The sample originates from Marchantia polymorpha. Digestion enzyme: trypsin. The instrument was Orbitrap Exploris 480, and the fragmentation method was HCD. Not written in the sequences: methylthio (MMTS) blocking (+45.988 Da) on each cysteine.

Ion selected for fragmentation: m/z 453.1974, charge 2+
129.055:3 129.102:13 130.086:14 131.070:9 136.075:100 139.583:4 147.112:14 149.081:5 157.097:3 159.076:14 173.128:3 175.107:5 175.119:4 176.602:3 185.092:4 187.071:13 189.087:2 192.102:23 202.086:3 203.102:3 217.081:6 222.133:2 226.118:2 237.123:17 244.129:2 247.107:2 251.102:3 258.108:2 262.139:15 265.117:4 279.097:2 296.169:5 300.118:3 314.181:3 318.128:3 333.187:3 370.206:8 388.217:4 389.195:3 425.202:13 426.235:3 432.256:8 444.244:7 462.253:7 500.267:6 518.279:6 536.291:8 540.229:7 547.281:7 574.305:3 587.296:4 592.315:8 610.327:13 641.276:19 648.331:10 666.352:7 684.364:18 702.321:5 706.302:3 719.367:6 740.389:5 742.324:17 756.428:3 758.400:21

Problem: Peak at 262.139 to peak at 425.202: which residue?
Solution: The residue mass of tyrosine (Y) is 163.063, which matches the gap of 163.063.

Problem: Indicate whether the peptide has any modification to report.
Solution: No, there is none to report.

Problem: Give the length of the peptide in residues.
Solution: 7 amino acid residues.

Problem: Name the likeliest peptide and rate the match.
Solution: YTTDYDK
Confidence: 0.99

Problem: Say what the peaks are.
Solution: immonium Y 136.075, y5 641.276, a2 237.123, y6 742.324, y2 262.139, y1 147.112, y1-NH3 130.086, y3 425.202, y1-H2O 129.102, y4 540.229, int(TD) 217.081, int(TT-CO) 175.107, int(TT-H2O) 185.092, b2 265.117, int(TTD) 318.128, int(TTD-H2O) 300.118, int(TT) 203.102, int(DY-CO) 251.102, b2-H2O 247.107, int(DY) 279.097, y2-H2O 244.129, int(TD-CO) 189.087

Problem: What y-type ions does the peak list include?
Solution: y1, y2, y3, y4, y5 and y6.

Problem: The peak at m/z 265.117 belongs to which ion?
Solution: The ion b2 accounts for m/z 265.117: the first 2 residues (YT), charge 1+.